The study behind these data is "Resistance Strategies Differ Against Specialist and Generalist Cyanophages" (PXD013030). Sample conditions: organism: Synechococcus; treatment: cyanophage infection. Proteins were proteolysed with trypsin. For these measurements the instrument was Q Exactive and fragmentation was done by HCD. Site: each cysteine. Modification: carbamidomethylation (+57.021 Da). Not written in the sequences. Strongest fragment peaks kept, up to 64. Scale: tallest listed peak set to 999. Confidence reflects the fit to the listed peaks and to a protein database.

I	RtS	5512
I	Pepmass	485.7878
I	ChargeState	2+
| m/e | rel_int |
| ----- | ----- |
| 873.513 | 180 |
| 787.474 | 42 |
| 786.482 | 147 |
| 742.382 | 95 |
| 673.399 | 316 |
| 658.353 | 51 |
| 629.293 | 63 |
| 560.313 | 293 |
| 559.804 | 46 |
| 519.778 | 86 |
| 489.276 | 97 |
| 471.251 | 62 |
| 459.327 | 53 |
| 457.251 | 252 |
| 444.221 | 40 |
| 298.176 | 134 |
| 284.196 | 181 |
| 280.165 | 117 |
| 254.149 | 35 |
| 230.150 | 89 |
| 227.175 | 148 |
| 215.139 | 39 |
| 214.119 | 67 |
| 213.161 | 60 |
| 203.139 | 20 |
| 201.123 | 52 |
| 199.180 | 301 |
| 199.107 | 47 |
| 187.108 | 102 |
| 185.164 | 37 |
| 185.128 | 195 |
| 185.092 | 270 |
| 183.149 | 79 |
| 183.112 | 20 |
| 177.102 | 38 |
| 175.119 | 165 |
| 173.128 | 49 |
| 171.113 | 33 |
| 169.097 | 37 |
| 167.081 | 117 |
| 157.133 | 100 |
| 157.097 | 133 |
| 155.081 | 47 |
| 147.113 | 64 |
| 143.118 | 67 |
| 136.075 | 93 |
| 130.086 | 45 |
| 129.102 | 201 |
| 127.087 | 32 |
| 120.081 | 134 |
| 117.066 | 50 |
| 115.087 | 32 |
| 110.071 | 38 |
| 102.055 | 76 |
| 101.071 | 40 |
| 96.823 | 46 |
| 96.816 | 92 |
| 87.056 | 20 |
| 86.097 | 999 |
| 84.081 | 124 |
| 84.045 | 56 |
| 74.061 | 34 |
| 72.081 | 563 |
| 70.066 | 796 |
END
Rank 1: PSILAVNTR (confidence 0.80); alternatively PSIIAVNTR (confidence 0.15)
Measured neutral mass: 969.561 Da
Fragment assignments (best match): {"imm(P)": 70.07, "imm(V)": 72.08, "imm(T)": 74.06, "imm(L/I)": 86.10, "imm(N)": 87.06, "AV-CO internal": 143.12, "a2": 157.10, "LA-CO internal": 157.13, "b2-H2O": 167.08, "AV internal": 171.11, "SI-CO internal": 173.13, "y1": 175.12, "SI-H2O internal": 183.11, "b2": 185.09, "LA internal": 185.13, "IL-CO internal": 199.18, "SI internal": 201.12, "VN internal": 214.12, "IL internal": 227.18, "b3-H2O": 280.17, "LAV internal": 284.20, "b3": 298.18, "y4": 489.28, "y5": 560.31, "y6": 673.40, "y7": 786.48, "y8": 873.51}